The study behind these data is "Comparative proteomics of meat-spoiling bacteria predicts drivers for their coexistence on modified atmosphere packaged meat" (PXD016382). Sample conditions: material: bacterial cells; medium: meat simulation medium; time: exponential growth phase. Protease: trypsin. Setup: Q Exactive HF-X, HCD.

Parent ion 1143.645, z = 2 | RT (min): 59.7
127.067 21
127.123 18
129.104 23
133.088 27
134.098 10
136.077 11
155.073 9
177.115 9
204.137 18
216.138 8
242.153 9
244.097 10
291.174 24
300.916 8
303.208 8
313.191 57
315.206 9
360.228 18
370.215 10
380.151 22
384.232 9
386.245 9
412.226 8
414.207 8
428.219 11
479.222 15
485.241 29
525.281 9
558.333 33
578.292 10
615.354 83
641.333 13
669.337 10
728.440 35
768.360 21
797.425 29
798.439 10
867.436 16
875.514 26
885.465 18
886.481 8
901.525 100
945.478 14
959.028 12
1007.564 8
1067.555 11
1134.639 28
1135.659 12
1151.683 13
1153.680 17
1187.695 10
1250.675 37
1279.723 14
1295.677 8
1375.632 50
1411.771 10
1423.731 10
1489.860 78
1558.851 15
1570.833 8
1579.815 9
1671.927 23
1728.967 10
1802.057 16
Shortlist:
- AGLQDPSKPLGSFLFLGPTGVGK: almost certain
Calculated mass: 2285.2420 Da | Matched intensity: 62% | Protein's organism: Carnobacterium maltaromaticum
Assignments: 129.104 [y1-H2O+]; 204.137 [y2+]; 216.138 [int(SK)]; 242.153 [b3+]; 244.097 [int(QD)]; 303.208 [y3+]; 313.191 [int(PSK)]; 360.228 [y4+]; 370.215 [b4+]; 412.226 [int(PTGVG)]; 414.207 [int(GLQD)]; 428.219 [int(DPSK)]; 485.241 [b5+]; 558.333 [y6+]; 615.354 [y7+]; 641.333 [b13-NH3++]; 669.337 [b7+]; 728.440 [y8+]; 797.425 [b8+]; 875.514 [y9+]; 901.525 [y18++]; 959.028 [y19++]; 1007.564 [b10+]; 1134.639 [prec-H2O++]; 1135.659 [y11+]; 1279.723 [y13+]; 1411.771 [b14+]; 1489.860 [y15+]; 1558.851 [b15+]; 1671.927 [b16+]; 1728.967 [b17+]; 1802.057 [y18+]